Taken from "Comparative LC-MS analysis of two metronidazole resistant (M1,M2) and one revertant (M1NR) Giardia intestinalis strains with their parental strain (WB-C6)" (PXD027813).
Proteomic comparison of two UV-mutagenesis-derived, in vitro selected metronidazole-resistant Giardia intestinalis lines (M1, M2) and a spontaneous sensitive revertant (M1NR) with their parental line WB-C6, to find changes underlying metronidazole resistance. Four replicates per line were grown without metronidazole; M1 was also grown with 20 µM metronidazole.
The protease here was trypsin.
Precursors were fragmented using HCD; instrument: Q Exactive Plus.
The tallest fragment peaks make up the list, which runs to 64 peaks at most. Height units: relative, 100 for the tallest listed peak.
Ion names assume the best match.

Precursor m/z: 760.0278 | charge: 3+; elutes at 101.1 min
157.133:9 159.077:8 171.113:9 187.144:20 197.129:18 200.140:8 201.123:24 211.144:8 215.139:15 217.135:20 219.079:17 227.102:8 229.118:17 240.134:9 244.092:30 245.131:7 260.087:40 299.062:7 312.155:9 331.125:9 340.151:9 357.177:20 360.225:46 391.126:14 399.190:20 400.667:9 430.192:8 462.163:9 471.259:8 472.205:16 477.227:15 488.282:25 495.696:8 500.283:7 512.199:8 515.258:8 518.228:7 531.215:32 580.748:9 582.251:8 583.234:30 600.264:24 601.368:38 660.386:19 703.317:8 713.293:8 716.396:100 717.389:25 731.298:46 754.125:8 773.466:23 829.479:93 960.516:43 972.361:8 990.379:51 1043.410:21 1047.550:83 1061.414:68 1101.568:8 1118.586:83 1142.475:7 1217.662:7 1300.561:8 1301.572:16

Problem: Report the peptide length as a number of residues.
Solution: Length: 22 residues.

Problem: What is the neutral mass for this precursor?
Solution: Computed: 2277.062 Da. Method: (m/z − 1.00728) × 3.

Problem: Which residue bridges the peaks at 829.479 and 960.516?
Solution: The two peaks differ by 131.037; this matches methionine (M), residue mass 131.040.

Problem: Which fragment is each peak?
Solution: internal AS 159.077, internal AV 171.113, internal DI-CO 201.123, internal ML-CO 217.135, internal MS 219.079, internal DI 229.118, b2 244.092, internal ML 245.131, internal SGD 260.087, internal SGDA 331.125, b3-NH3 340.151, b3 357.177, y3 360.225, internal MSGD 391.126, y4-NH3 471.259, b4 472.205, y4 488.282, b5-NH3 512.199, b6-H2O 582.251, b6-NH3 583.234, b6 600.264, y5 601.368, b7-H2O 713.293, y6 716.396, b7 731.298, y7 829.479, y8 960.516, b10-H2O 972.361, b10 990.379, b11-H2O 1043.410, y9 1047.550, b11 1061.414, y10-NH3 1101.568, y10 1118.586, b12-H2O 1142.475, y11 1217.662, b14-H2O 1300.561

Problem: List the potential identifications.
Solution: QDIDGAMSGDAVASMLDLQNVK - high

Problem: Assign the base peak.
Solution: Peak at m/z 716.396, assigned y6: the last 6 residues (DLQNVK), charge 1+.

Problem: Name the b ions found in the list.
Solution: b2, b3, b4, b6, b7, b10 and b11.

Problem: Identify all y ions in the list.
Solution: y3, y4, y5, y6, y7, y8, y9, y10 and y11.

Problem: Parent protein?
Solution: ADP-ribosylation factor (GL50803_0013930, A8BCC2, Giardia intestinalis), residues 130 to 151.